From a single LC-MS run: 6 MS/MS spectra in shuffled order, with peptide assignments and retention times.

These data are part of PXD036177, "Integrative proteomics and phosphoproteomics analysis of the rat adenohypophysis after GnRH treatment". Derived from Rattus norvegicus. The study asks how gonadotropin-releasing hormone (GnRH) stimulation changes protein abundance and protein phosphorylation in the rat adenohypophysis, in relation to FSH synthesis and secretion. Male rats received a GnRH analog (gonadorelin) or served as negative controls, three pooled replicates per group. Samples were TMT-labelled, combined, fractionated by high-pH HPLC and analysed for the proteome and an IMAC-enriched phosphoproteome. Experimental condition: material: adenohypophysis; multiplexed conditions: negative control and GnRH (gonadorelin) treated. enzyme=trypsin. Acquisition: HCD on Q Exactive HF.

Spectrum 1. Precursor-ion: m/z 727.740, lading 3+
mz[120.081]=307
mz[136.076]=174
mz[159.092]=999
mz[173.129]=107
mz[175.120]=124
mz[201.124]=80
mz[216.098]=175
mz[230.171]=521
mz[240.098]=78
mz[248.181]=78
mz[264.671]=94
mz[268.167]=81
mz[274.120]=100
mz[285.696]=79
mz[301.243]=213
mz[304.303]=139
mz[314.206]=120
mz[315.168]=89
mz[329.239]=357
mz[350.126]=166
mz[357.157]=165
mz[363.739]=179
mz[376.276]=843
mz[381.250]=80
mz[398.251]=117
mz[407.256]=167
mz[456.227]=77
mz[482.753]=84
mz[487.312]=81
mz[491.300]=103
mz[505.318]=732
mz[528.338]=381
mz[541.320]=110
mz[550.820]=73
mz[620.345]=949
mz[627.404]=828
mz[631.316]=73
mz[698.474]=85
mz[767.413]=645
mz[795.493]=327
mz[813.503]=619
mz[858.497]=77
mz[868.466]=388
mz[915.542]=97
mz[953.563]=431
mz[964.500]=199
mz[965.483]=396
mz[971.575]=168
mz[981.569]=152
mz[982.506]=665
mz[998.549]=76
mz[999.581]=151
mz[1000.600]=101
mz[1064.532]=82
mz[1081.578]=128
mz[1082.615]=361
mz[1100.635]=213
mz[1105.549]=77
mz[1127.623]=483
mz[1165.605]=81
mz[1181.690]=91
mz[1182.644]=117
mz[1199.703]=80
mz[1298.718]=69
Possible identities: {"(+229.16)-GIQVVSWTVNTFDEK(+229.16)": 0.99}
Annotation:
120.081: F immonium
159.092: W immonium
173.129: internal-TV-CO
201.124: internal-TV
216.098: internal-NT
230.171: tag ion
274.120: internal-SW
315.168: internal-TVN
376.276: y1
482.753: y6-H2O²⁺
487.312: y2-H2O
505.318: y2
528.338: b3
620.345: y3
627.404: b4
767.413: y4
795.493: b6-H2O
813.503: b6
868.466: y5
964.500: y6-H2O
965.483: y6-NH3
981.569: b7-H2O
982.506: y6
999.581: b7
1081.578: y7
1082.615: b8-H2O
1100.635: b8
1165.605: y8-NH3
1181.690: b9-H2O
1199.703: b9
RT: 49.7 min

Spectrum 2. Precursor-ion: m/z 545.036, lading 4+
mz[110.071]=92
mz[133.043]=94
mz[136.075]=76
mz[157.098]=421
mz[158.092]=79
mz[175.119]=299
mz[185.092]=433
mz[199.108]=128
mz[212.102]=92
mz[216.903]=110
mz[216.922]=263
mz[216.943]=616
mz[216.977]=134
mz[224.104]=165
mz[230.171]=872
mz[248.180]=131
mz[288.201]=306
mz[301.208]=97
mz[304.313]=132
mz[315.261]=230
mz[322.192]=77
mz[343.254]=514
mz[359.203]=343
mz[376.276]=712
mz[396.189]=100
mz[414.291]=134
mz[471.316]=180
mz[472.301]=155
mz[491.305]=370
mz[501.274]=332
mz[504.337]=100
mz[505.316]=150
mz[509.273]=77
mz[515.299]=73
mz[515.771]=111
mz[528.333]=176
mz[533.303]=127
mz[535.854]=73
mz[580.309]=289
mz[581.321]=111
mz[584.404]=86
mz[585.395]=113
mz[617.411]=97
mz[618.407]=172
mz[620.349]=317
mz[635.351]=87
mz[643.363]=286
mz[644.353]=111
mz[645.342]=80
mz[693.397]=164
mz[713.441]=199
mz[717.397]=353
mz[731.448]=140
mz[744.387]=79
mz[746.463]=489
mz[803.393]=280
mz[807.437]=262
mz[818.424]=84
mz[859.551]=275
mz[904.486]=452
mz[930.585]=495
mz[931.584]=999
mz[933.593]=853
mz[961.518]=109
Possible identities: {"(+229.16)-AINDC(+57.02)PTSSLATPEDK(+229.16)": 0.99}
Annotation:
133.043: C(cam) immonium
230.171: tag ion
301.208: b1
359.203: y4²⁺
376.276: y1
414.291: b2
491.305: y2
528.333: b3
580.309: y9-NH3²⁺
620.349: y3
643.363: b4
717.397: y4
803.393: b5
RT: 32.4 min

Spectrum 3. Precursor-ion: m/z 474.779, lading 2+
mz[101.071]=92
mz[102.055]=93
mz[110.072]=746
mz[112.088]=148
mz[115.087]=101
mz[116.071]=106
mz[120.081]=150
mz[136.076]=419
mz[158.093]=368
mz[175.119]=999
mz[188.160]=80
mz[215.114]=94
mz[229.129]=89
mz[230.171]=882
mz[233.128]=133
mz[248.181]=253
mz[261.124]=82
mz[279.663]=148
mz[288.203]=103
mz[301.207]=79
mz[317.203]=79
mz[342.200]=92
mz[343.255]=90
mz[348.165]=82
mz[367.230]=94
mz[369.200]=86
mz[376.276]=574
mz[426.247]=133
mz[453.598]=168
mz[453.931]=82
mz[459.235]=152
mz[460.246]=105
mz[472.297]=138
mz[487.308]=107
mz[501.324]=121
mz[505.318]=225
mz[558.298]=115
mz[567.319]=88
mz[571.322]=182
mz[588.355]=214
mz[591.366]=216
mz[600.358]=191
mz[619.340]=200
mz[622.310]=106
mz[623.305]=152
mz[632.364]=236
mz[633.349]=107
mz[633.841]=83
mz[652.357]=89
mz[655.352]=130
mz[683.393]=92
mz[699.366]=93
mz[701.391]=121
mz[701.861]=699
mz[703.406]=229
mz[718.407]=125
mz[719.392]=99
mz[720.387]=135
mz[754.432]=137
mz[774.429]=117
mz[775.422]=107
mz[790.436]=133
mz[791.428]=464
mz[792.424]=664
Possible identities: {"(+229.16)-SIAMAAR": 0.90}
Annotation:
112.088: R-NH3 immonium
158.093: y1-NH3
175.119: y1
229.129: y2-NH3
230.171: tag ion
317.203: b1
501.324: b3
632.364: b4
703.406: b5
RT: 21.3 min

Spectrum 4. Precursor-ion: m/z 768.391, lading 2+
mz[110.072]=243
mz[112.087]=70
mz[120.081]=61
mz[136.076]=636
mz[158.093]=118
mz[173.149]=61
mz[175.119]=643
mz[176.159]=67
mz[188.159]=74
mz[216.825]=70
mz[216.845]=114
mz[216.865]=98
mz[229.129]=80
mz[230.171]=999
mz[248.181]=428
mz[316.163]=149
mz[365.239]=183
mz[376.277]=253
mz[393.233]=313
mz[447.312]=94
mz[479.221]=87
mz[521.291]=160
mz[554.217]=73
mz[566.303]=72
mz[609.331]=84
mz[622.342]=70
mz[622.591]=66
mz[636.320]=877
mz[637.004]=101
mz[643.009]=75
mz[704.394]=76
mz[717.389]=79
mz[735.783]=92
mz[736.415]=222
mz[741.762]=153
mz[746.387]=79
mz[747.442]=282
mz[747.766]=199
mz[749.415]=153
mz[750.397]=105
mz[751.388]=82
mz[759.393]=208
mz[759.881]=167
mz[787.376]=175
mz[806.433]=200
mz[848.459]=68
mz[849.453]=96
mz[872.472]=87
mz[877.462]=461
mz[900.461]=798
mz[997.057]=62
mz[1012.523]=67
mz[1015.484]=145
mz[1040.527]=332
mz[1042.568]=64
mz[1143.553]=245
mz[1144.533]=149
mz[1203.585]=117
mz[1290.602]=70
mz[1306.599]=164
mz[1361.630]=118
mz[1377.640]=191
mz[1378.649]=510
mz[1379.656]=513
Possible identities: {"(+229.16)-YQDLGAYYSAR": 0.99}
Annotation:
112.087: R-NH3 immonium
136.076: Y immonium
158.093: y1-NH3
175.119: y1
229.129: y2-NH3
230.171: tag ion
316.163: y3-NH3
365.239: a1
393.233: b1
479.221: y4-NH3
521.291: b2
636.320: b3
749.415: b4
759.393: prec-H2O²⁺
759.881: prec-NH3²⁺
787.376: y7
806.433: b5
877.462: b6
900.461: y8
1015.484: y9
1040.527: b7
1143.553: y10
1203.585: b8
1290.602: b9
RT: 34.0 min

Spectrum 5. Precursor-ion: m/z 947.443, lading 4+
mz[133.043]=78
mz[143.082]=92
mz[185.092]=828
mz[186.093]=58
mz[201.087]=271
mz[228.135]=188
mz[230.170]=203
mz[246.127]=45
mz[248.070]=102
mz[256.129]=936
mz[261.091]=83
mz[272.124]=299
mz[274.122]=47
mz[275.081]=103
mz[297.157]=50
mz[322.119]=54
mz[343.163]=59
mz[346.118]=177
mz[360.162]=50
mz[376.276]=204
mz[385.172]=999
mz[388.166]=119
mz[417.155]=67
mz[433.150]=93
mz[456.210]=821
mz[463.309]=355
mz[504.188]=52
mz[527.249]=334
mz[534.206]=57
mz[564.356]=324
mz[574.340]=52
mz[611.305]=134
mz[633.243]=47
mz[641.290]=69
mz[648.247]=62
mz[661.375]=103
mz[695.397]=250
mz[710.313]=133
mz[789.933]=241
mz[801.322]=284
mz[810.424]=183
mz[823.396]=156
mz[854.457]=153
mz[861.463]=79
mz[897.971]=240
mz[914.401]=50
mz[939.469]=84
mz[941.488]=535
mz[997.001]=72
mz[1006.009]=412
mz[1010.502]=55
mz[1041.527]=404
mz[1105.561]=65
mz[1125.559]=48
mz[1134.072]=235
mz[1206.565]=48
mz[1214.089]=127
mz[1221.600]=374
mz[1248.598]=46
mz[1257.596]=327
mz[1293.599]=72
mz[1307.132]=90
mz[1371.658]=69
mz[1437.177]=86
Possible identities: {"(+42.01)-AAAEAANC(+57.02)IMEVSC(+57.02)GQAESSEK(+229.16)PNAEDMTSK(+229.16)": 0.99}
Annotation:
133.043: C(cam) immonium
143.082: internal-AA
185.092: b2
201.087: internal-AE
228.135: a3
230.170: tag ion
246.127: internal-C(+57.02)I-CO
248.070: internal-SC(+57.02)
256.129: b3
261.091: internal-ME
272.124: internal-AAE
274.122: internal-C(+57.02)I
275.081: internal-NC(+57.02)
343.163: internal-AAEA
346.118: internal-ANC(+57.02)
360.162: internal-MEV
376.276: y1
385.172: b4
388.166: internal-NC(+57.02)I
417.155: internal-AANC(+57.02)
433.150: internal-SC(+57.02)GQ
456.210: b5
463.309: y2
527.249: b6
534.206: internal-C(+57.02)IME
564.356: y3
574.340: internal-SEK(+229.16)
611.305: y9²⁺
641.290: b7
661.375: internal-SSEK(+229.16)
695.397: y4
789.933: y10²⁺
801.322: b8
810.424: y5
854.457: y11²⁺
897.971: y12²⁺
914.401: b9
939.469: y6
941.488: y13²⁺
997.001: y14-H2O²⁺
1006.009: y14²⁺
1010.502: y7
1041.527: y15²⁺
1105.561: y16²⁺
1125.559: y17-NH3²⁺
1134.072: y17²⁺
1214.089: y18²⁺
1221.600: y9
1248.598: y19-H2O²⁺
1257.596: y19²⁺
1307.132: y20²⁺
1371.658: y21²⁺
1437.177: y22²⁺
RT: 46.8 min

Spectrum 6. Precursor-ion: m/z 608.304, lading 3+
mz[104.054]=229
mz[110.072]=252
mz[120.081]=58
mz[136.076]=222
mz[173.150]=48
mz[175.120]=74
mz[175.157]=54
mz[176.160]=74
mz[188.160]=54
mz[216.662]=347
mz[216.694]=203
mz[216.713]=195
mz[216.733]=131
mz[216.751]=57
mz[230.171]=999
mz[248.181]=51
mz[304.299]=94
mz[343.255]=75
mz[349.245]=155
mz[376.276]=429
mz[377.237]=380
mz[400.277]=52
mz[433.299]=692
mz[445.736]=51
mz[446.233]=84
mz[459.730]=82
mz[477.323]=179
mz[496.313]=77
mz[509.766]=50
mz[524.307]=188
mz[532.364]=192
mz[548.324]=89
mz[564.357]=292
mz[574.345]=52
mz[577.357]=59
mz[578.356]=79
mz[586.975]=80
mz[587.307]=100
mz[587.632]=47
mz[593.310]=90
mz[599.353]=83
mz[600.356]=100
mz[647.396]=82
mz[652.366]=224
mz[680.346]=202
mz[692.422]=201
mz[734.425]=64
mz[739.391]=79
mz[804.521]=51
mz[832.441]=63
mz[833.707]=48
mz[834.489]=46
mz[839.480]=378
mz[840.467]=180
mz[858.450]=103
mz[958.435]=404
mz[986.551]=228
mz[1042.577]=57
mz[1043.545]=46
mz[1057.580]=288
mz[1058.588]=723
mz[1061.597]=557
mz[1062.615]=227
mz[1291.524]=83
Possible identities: {"(+229.16)-YEASYDMSDVGK(+229.16)": 0.99}
Annotation:
104.054: M immonium
136.076: Y immonium
230.171: tag ion
376.276: y1
433.299: y2
532.364: y3
593.310: b3
647.396: y4
680.346: b4
734.425: y5
958.435: b6
1291.524: b9
RT: 34.2 min